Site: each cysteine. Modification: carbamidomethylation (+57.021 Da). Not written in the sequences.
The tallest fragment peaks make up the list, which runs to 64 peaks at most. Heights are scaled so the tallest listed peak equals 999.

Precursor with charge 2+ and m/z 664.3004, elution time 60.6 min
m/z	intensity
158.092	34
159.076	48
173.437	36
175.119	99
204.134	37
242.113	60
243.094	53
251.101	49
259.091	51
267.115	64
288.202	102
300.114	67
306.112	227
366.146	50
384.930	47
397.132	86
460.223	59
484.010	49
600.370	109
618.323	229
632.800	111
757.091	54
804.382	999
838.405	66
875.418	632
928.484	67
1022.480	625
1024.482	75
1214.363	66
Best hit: TGM(ox)FAGESNELR (prob. 0.99)
Mods: oxidation on M3 | Elemental formula: C54H86N16O21S | Error: -0.9 ppm | Explained intensity: 73% | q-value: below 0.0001 | Precursor neutral mass: 1326.586 Da | Residues the ladder does not order: T1-G2, G6-E7, S8-E10
Fragment assignments: 175.119 [y1+], 288.202 [y2+], 618.323 [y5+], 804.382 [y7+], 875.418 [y8+], 1022.480 [y9+], 159.076 [b2+], 306.112 [b3+], 158.092 [y1-NH3+], 242.113 [b3-CH4SO+], 366.146 [int M(ox)FA]

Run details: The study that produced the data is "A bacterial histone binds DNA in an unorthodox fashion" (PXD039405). Sample details: organism: Bdellovibrio bacteriovorus; material: cells; extract: whole cell extract; method: Q Exactive, HCD, 120 min gradient. The protease here was trypsin. Dissociation method: HCD.